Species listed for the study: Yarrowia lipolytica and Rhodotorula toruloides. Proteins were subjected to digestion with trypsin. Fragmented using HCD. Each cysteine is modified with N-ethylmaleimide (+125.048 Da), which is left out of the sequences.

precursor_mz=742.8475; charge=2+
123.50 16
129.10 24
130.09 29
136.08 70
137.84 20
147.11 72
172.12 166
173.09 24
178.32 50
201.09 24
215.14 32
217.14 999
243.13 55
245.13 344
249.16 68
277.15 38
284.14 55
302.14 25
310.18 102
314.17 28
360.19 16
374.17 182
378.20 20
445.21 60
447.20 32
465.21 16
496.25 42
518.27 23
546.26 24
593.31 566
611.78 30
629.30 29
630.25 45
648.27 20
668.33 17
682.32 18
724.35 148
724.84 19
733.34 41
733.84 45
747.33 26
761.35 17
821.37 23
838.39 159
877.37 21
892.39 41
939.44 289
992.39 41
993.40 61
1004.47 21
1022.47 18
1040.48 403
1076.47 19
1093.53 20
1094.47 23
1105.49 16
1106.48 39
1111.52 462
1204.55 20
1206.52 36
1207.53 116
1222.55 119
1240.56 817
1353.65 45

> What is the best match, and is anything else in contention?
- MIEATTNMPWYK - very high

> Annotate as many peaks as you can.
| m/z | ion |
|---|---|
| 129.10 | y1-H2O |
| 130.09 | y1-NH3 |
| 136.08 | Imm-Y |
| 147.11 | y1 |
| 173.09 | internal AT |
| 201.09 | internal EA |
| 215.14 | internal IE-CO |
| 217.14 | a2 |
| 243.13 | internal IE |
| 245.13 | b2 |
| 284.14 | internal PW |
| 302.14 | internal EAT |
| 310.18 | y2 |
| 314.17 | internal IEA |
| 374.17 | b3 |
| 445.21 | b4 |
| 447.20 | internal PWY |
| 496.25 | y3 |
| 518.27 | a5 |
| 546.26 | b5 |
| 593.31 | y4 |
| 611.78 | y10-H2O(2+) |
| 629.30 | b6-H2O |
| 668.33 | y11-H2O(2+) |
| 724.35 | y5 |
| 733.84 | precursor-H2O(2+) |
| 761.35 | b7 |
| 821.37 | y6-NH3 |
| 838.39 | y6 |
| 892.39 | b8 |
| 939.44 | y7 |
| 1022.47 | y8-H2O |
| 1040.48 | y8 |
| 1111.52 | y9 |
| 1222.55 | y10-H2O |
| 1240.56 | y10 |
| 1353.65 | y11 |

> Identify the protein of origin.
Elongation factor 1-alpha (AAT19DRAFT_12693, A0A2T0AH02, Rhodotorula toruloides), residues 199 to 210; number of other genes with the same peptide: 1.